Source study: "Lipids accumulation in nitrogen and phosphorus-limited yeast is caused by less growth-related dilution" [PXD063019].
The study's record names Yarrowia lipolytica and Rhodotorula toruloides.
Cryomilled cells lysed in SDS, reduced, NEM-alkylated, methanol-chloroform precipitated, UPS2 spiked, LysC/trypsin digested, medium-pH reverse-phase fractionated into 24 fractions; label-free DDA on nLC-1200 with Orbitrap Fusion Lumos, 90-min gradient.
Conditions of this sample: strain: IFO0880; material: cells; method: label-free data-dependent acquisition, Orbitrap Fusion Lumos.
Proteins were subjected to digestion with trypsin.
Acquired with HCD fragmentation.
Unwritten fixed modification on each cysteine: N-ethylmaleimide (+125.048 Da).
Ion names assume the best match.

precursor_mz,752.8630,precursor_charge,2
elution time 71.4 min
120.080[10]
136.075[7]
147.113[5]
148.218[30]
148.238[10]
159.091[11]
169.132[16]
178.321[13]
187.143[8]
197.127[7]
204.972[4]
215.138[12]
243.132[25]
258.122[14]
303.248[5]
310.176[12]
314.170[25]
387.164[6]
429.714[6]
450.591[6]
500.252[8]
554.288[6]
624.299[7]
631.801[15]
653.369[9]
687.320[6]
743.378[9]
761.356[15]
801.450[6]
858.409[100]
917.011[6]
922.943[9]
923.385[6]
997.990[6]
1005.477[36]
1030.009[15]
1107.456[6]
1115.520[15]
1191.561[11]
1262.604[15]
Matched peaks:
y1: 147.11
y2: 310.18
y5: 624.30
y6: 761.36
y7: 858.41
y8: 1005.48
y9: 1191.56
y10: 1262.60
y10++: 631.80
b2: 243.13
b3: 314.17
b4: 500.25
y11-H2O++: 687.32
a2: 215.14
internal AW: 258.12
internal EAW: 387.16
imm F: 120.08
imm Y: 136.08
imm W: 159.09
Assignment: LEAWFPHQGEYK
Confidence in the match: firm
PTMs: none; Formula: C72H97N17O19; Monoisotopic mass: 1503.7147 Da; Share of listed intensity explained: 63%; Backbone bonds with an ion: 8 of 11; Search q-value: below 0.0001; Precursor neutral mass: 1503.711 Da